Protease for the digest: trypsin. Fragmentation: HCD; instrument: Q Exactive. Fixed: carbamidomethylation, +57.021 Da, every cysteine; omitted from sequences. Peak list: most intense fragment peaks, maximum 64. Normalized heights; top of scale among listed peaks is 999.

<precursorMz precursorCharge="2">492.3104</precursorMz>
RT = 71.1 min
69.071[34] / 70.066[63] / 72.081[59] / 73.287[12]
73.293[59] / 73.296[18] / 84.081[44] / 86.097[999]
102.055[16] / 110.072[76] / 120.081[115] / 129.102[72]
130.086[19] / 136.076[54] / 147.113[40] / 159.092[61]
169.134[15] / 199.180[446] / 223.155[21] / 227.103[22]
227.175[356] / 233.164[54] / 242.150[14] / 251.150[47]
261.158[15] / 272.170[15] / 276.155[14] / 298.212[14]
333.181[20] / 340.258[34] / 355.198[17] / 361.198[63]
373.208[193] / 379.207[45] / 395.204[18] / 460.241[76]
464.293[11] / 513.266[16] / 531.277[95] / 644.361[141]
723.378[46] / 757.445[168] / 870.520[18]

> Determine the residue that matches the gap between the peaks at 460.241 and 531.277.
The match is alanine (A): gap 71.036, residue mass 71.037.

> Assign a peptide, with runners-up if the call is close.
ILILASPEK (99%)

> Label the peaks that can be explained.
147.113 y1+
276.155 y2+
373.208 y3+
460.241 y4+
531.277 y5+
644.361 y6+
757.445 y7+
227.175 b2+
340.258 b3+
129.102 y1-H2O+
130.086 y1-NH3+
355.198 y3-H2O+
513.266 y5-H2O+
199.180 a2+
227.103 internal PE
298.212 internal ILA
70.066 Imm-P
84.081 Imm-K-NH3
86.097 Imm-L/I
102.055 Imm-E

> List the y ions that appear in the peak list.
y1, y2, y3, y4, y5, y6 and y7.

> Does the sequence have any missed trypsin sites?
Count: 0.

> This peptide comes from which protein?
Glycoside hydrolase family 5 domain-containing protein (NEMVEDRAFT_v1g247291, A7STC8), residues 194 to 202.

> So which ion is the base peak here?
m/z 86.097 corresponds to Imm-L/I, i.e. the immonium ion of leucine or isoleucine.